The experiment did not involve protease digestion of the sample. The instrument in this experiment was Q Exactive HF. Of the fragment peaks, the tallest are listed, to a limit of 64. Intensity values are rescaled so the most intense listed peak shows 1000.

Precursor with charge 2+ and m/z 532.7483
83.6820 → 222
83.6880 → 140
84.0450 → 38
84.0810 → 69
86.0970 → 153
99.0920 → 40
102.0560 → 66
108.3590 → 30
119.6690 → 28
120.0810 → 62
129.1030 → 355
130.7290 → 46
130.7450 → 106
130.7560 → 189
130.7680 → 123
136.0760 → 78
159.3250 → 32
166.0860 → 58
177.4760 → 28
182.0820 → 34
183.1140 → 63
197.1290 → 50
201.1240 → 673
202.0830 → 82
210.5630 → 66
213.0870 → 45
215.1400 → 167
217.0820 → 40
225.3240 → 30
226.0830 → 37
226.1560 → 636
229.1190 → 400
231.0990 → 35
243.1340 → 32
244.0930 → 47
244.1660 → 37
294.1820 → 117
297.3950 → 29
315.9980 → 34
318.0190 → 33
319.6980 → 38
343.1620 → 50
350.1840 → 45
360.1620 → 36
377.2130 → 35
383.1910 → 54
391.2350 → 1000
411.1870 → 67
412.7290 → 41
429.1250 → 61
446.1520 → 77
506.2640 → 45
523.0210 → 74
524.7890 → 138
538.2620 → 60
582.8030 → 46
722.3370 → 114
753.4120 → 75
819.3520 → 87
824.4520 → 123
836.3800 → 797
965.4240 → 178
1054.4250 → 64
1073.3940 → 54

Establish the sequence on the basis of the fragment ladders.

The precursor appears at m/z 532.7483 with charge 2+; its neutral mass is 1063.482 Da.

For the y series, read from the C-terminus and start from water plus a proton (19.018):
y1 166.0860: +147.0682 = F
y2 294.1820: +128.0960 = K
y3 391.2350: +97.0530 = P
y4 506.2640: +115.0290 = D
y6 722.3370: +216.0730 = a gap, perhaps D + T, or E + S
y7 836.3800: +114.0430 = N
y8 965.4240: +129.0440 = E
Whole peptide (MH+) minus the last y ion: 99.07 = V

Start at 1.007 (a proton) and follow the b series from the N-terminus:
b2 229.1190: +228.1117 = a gap, perhaps D + L/I, or E + V, or M + P
b3 343.1620: +114.0430 = N

That gives VEN{216.0730}DPKF; these steps do not settle the rest.

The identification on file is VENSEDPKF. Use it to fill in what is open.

216.0730 Da is SE, whose residues add up to 216.075.
The peptide's calculated mass is 1063.482 Da.

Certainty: 0.99
Identified fragments: 84.05 [imm E-H2O], 84.08 [imm K-NH3], 102.06 [imm E], 120.08 [imm F], 166.09 [y1+], 201.12 [a2+], 202.08 [int. NS], 213.09 [int. DP], 217.08 [int. SE], 226.08 [int. EN-H2O], 226.16 [int. PK], 229.12 [b2+], 244.09 [int. EN], 294.18 [y2+], 343.16 [b3+], 391.24 [y3+], 446.15 [int. NSED], 506.26 [y4+], 722.34 [y6+], 819.35 [y7-NH3+], 836.38 [y7+], 965.42 [y8+]